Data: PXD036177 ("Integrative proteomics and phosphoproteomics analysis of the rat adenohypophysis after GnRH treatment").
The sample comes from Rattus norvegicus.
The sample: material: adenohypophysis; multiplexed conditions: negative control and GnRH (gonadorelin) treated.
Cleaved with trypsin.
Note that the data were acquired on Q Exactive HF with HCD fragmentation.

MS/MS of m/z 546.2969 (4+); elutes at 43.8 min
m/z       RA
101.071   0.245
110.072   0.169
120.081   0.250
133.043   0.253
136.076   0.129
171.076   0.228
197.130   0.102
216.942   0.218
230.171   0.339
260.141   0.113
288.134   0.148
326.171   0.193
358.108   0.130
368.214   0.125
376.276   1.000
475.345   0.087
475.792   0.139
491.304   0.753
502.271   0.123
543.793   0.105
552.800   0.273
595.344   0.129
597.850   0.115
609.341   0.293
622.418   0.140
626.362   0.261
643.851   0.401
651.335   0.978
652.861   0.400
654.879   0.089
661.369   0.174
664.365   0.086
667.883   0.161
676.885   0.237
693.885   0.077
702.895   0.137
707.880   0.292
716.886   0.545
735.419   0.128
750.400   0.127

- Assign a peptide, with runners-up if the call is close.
  [+229.1629]-YRDPLETLSQVC[+57.0215]DK[+229.1629] (prob. 0.99)

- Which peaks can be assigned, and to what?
  376.28 = y1, 651.34 = y3, 491.30 = y2, 716.89 = b10^2+, 643.85 = b9-18^2+, 652.86 = b9^2+, 230.17 = tag ion, 609.34 = b8^2+, 707.88 = b10-18^2+, 552.80 = b7^2+, 133.04 = imm. C(cam), 101.07 = imm. Q, 326.17 = y3^2+, 136.08 = imm. Y, 750.40 = y4, 502.27 = b6^2+, 543.79 = b7-18^2+, 664.37 = b3